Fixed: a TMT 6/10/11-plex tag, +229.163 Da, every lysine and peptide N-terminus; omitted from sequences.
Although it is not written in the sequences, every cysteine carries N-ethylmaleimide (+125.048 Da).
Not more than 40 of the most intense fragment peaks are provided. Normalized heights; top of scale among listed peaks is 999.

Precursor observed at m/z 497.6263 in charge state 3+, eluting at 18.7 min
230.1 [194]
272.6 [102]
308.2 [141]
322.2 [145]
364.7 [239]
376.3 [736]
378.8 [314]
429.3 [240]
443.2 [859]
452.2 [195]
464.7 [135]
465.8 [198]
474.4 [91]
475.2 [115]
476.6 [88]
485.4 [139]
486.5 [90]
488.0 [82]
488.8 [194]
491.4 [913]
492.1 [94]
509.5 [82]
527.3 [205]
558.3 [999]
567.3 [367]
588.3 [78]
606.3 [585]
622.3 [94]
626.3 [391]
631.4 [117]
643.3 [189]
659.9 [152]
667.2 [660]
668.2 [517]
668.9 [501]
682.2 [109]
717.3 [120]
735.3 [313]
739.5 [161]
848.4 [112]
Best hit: RSAVLEDDK (firm)
PTMs: only the fixed ones; Molecular formula: C58[13C]8H113N15[15N]2O21; Theoretical neutral mass: 1489.8506 Da; Error: +4.3 ppm; Intensity explained: 54%; Order not fixed by the main ion series: R1-A3
Labelled peaks:
272.6 b3 2+
322.2 b4 2+
376.3 y1
378.8 b5 2+
443.2 b6 2+
474.4 y6 2+
491.4 y2
527.3 b3-NH3
558.3 b8 2+
588.3 y3-H2O
606.3 y3
643.3 b4
717.3 y4-H2O
735.3 y4
739.5 b5-NH3
848.4 y5

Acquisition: Sample organism: Mus musculus. The proteins were cleaved with trypsin. Fragment spectra were generated by CID and measured on LTQ Orbitrap Velos. The fragment scans are low resolution (about ±0.5 m/z).